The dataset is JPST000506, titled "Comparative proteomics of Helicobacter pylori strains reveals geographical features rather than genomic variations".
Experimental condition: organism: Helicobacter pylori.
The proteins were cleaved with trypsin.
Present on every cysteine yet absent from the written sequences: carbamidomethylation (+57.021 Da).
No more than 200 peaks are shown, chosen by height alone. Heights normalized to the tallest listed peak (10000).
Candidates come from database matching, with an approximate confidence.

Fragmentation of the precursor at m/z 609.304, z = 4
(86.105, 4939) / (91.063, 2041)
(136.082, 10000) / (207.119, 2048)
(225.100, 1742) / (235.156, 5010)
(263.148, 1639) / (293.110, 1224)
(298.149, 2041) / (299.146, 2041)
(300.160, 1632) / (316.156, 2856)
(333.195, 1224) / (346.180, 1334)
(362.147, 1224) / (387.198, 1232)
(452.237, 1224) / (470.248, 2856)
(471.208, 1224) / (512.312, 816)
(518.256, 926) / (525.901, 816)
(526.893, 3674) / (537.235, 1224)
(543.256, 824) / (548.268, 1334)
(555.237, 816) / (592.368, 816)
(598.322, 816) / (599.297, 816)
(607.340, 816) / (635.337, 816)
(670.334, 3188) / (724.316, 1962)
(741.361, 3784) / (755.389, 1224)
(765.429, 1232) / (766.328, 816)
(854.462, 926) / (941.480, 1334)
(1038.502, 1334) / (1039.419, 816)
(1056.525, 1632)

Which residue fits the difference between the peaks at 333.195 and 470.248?
The two peaks differ by 137.053; this matches histidine (H), residue mass 137.059.

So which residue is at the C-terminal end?
R, arginine.

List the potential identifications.
YVEYSLYYALIDSLAAEHSAR (near certain, 99%)

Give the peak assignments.
a1 136.08
a2 235.16
y7 741.36
y6 670.33
y3-NH3 316.16
y4 470.25
y7-NH3 724.32
b2 263.15
y5++ 300.16
y10 1056.53
y9 941.48
y10-H2O 1038.50
DSLA internal 387.20
y3 333.20
y4-H2O 452.24
b4-H2O 537.24
b6 755.39
y8 854.46
b4 555.24
y16+++ 598.32
y5 599.30

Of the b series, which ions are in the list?
b2, b4 and b6.

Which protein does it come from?
ATP synthase gamma chain (atpG, P56082, Helicobacter pylori), residues 236 to 256.

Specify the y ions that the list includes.
y3, y4, y5, y6, y7, y8, y9, y10 and y16.